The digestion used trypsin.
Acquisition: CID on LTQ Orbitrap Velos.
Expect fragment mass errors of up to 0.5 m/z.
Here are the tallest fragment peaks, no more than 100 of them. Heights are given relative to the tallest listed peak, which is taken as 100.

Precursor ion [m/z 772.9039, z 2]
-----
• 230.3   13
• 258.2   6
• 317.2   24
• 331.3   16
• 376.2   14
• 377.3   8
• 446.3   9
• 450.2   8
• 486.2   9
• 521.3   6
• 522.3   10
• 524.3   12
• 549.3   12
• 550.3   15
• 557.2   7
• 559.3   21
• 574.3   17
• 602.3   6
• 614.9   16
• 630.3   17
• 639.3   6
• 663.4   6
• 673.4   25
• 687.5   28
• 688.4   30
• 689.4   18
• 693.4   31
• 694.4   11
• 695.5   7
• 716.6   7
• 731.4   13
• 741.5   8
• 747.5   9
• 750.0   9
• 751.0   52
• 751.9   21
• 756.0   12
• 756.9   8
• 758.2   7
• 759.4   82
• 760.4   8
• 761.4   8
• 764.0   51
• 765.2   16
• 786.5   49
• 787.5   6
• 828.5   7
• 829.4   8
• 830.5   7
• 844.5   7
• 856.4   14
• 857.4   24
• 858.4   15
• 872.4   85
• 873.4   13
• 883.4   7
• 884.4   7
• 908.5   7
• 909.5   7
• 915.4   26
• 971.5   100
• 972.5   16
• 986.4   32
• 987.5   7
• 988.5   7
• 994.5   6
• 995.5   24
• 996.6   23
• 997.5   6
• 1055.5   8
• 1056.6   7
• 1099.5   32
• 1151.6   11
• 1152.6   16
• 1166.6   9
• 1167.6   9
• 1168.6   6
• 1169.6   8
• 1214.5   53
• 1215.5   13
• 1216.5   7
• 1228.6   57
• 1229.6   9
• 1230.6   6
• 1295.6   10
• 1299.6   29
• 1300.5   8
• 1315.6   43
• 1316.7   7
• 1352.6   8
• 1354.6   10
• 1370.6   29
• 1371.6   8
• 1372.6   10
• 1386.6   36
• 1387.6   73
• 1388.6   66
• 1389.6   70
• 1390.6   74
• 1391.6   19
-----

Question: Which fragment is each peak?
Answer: {"b6": 971.5, "b5": 872.4, "b4": 759.4, "b8": 1228.6, "y10": 1214.5, "parent-H2O²⁺": 764.0, "y7": 786.5, "b7": 1099.5, "y9": 986.4, "b9": 1299.6, "b10": 1370.6, "y8": 915.4, "y6": 673.4, "y3": 317.2, "b2": 559.3, "y5": 574.3, "b3": 630.3, "b1": 331.3, "b6+i": 972.5, "y10+i": 1215.5, "a4": 731.4, "b5+i": 873.4, "y4": 446.3, "b8+i": 1229.6, "b4+i": 760.4, "b9+i": 1300.5, "b10-H2O": 1352.6, "b10+i": 1371.6, "y9+i": 987.5, "y5-NH3": 557.2, "a3": 602.3, "y7+i": 787.5}

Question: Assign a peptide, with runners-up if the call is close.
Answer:
* (+229.16)-TC(+125.05)AELVQEAAR, very strong, 99%

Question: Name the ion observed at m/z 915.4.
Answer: The peak at m/z 915.4 is the ion y8, which here means the last 8 residues (ELVQEAAR), charge 1+.